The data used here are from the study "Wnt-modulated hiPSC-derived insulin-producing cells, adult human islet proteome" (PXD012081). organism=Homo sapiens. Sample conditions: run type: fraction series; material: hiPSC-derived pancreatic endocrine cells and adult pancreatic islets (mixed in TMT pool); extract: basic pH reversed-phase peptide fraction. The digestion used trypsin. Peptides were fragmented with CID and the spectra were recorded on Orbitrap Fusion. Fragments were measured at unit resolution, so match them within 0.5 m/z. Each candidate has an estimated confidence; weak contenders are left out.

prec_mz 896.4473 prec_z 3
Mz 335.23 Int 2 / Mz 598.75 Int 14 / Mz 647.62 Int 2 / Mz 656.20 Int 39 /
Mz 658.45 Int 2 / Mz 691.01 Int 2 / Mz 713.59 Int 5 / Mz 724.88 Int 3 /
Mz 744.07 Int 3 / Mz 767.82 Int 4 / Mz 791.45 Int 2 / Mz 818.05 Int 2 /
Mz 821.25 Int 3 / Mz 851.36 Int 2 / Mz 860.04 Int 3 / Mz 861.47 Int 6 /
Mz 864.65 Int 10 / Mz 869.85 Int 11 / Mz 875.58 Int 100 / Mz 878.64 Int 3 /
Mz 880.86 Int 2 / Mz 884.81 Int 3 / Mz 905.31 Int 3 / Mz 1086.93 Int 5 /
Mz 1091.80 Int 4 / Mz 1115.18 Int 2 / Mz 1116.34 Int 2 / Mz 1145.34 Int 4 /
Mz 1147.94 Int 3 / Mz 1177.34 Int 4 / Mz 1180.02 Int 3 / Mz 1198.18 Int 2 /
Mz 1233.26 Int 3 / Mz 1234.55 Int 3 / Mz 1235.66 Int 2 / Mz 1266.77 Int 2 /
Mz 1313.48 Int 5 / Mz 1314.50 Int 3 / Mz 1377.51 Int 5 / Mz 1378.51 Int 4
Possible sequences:
1. [+229.1629]-VLSEC[+57.0215]SPLM[+15.9949]NDIFN[+0.9840]K[+229.1629]EC[+57.0215]R, probability 0.45
2. [+229.1629]-VLSEC[+57.0215]SPLM[+15.9949]N[+0.9840]DIFNK[+229.1629]EC[+57.0215]R, probability 0.40
3. [+229.1629]-VLSEC[+57.0215]SP[+15.9949]LMN[+0.9840]DIFNK[+229.1629]EC[+57.0215]R, probability 0.05
Protein match: Coatomer subunit beta (COPB1, P53618)
Position in protein: 619-636
Taxon: Homo sapiens
Precursor neutral mass: 2686.320 Da
Interpreted peaks, assuming the first:
335.23,y2
598.75,y7²⁺
656.20,y8²⁺
658.45,b4
713.59,y9²⁺
821.25,y4
905.31,b6
1177.34,b16²⁺
1180.02,y17²⁺